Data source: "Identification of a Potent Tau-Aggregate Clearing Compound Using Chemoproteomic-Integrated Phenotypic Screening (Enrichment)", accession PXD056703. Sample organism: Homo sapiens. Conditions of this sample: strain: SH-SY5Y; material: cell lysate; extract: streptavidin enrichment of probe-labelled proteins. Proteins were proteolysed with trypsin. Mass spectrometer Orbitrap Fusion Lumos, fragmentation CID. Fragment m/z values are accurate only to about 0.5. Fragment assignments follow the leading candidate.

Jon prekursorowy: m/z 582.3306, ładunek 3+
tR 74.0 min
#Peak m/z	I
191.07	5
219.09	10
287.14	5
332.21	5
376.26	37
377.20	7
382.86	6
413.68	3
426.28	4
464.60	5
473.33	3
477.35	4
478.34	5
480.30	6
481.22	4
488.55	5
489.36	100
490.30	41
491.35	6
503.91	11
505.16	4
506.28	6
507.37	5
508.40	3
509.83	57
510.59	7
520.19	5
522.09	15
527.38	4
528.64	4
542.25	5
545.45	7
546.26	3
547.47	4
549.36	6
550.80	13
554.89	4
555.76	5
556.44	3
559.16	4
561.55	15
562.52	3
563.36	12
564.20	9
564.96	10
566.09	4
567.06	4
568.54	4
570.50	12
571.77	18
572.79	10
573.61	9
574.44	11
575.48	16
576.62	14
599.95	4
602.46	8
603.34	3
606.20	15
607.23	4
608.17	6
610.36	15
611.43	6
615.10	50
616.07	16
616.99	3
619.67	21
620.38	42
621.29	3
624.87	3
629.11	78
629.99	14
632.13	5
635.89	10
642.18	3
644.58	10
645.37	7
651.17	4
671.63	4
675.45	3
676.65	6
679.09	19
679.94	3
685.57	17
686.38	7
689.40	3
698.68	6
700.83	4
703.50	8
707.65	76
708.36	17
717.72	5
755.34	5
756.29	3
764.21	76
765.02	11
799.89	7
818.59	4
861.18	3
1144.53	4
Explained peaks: 376.26 -> y(1); 489.36 -> y(2); 602.46 -> y(3); 689.40 -> y(4); 522.09 -> y(7)++; 571.77 -> y(8)++; 679.09 -> y(10)++; 707.65 -> y(11)++; 764.21 -> y(12)++; 509.83 -> y(12)+++; 219.09 -> b(2); 332.21 -> b(3); 703.50 -> b(7); 629.11 -> b(12)++; 685.57 -> b(13)++; 377.20 -> y(1) isotope; 490.30 -> y(2) isotope; 603.34 -> y(3) isotope
Top candidate: FAIGSQVSEHSIIK(+229.16)
Est. probability: 0.99
PTMs: a TMT 6/10/11-plex tag on K14; Calculated monoisotopic mass: 1743.9722 Da; Precursor error: -1.3 ppm; Intensity explained: 48%; Bond coverage: 9 of 13; From protein: DNA replication licensing factor MCM5 (MCM5, P33992); Organism: Homo sapiens